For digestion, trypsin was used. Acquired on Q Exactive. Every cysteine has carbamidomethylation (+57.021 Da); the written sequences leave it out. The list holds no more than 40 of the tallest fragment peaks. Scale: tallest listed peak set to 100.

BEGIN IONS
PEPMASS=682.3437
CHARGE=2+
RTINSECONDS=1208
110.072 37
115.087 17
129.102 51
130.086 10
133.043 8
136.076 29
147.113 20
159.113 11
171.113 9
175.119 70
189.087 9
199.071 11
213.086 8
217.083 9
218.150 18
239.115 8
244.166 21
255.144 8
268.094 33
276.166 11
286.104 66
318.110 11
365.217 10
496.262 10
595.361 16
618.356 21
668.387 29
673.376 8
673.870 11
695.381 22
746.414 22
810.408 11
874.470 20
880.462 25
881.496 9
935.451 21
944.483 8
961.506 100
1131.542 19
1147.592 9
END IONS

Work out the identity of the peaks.
175.119 y1 | 276.166 y2 | 618.356 y5 | 746.414 y6 | 874.470 y7 | 961.506 y8 | 1147.592 y10 | 217.083 b2 | 944.483 y8-NH3 | 199.071 b2-H2O | 286.104 b3-H2O | 189.087 a2

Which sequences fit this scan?
DTSVSQQTQLTR
Confidence: 99%

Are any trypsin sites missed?
Missed cleavages: none.

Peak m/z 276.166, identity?
m/z 276.166 is assigned as y2, that is, the last 2 residues (TR), charge 1+.

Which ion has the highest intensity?
m/z 961.506 represents y8, namely the last 8 residues (SQQTQLTR), charge 1+.

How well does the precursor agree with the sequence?
By calculation the m/z is 682.3442, which means an error of -0.8 ppm.